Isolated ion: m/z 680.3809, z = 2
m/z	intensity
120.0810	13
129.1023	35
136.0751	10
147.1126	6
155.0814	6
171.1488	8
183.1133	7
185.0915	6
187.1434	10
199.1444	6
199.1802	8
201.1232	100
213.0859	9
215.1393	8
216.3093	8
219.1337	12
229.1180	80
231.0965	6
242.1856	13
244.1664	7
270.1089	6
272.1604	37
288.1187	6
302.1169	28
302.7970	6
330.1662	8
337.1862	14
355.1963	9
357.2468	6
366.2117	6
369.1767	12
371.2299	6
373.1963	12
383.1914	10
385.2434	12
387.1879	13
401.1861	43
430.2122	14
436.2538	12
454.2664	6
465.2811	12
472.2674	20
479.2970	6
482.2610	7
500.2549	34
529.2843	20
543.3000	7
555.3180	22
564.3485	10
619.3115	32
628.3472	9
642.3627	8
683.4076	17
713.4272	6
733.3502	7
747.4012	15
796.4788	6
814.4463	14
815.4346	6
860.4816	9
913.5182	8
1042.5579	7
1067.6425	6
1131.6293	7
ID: VETGIIKPGM(+15.99)VVT
How sure: almost certain
Mods: oxidation on M10 | Formula: C60H106N14O19S | Error: -0.5 ppm | Matched intensity: 56% | Cleavages seen: 8 of 12 | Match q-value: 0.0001 | Neutral mass: 1358.747 Da | Peptide ends: one end was not made by the enzyme | Order taken from the database: V1-E2, P8-M10, V12-T13
Ions assigned:
201.1232  a2
219.1337  y2
229.1180  b2
270.1089  internal-ETG-18
272.1604  internal-TGI
288.1187  internal-ETG
302.1169  internal-PGM(+15.99)
330.1662  b3
369.1767  b4-18
371.2299  b7(2+)
385.2434  internal-TGII
387.1879  b4
401.1861  internal-PGM(+15.99)V
430.2122  internal-KPGM(+15.99)
482.2610  b5-18
500.2549  internal-PGM(+15.99)VV
619.3115  y6
683.4076  y7-64
747.4012  y7
860.4816  y8
1042.5579  b10
1067.6425  y11-64
1131.6293  y11

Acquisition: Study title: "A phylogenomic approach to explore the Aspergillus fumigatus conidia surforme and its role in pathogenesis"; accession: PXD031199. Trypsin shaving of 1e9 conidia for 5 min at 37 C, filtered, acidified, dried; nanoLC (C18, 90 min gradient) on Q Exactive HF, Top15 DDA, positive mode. The digesting enzyme was trypsin. Instrument of acquisition: Q Exactive HF.